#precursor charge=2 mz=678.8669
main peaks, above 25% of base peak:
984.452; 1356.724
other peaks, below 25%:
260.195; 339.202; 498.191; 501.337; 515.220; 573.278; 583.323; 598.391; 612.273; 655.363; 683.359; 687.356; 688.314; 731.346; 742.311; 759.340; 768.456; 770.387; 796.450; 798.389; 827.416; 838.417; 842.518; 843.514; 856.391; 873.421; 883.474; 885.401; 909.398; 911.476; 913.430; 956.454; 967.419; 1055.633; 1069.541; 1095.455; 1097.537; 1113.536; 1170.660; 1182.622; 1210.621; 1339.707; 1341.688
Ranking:
#1 ADDGRPFPQIIK | 99%
Mods: none; Mass error: -0.4 ppm; Bonds covered: 9 of 11; From protein: Fructose-bisphosphate aldolase (Aldoart2, A6ZI47); Residues: 88-99; Species: Mus musculus; Precursor neutral mass: 1355.719 Da
Fragment annotation: [(1356.724, "parent"), (984.452, "b9"), (1097.537, "b10"), (759.340, "b7"), (1069.541, "a10"), (1170.660, "y10"), (956.454, "a9"), (1055.633, "y9"), (1210.621, "b11"), (731.346, "a7"), (515.220, "b5"), (1182.622, "a11"), (856.391, "b8"), (260.195, "y2"), (598.391, "y5"), (967.419, "b9-NH3"), (842.518, "y7"), (612.273, "b6"), (583.323, "int(PFPQI)"), (339.202, "int(PQI)"), (742.311, "b7-NH3"), (501.337, "y4"), (498.191, "b5-NH3")]

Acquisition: Material from Mus musculus was analysed. The sample: material: sperm from caudal epididymis; time: 8 weeks old; multiplexed genotypes: Tmem232 knockout and wild type. Protein cleavage by trypsin. Acquisition instrument: timsTOF Pro. Peaks come from MaxQuant's processed lists, in which most multiply charged fragments are given as 1+.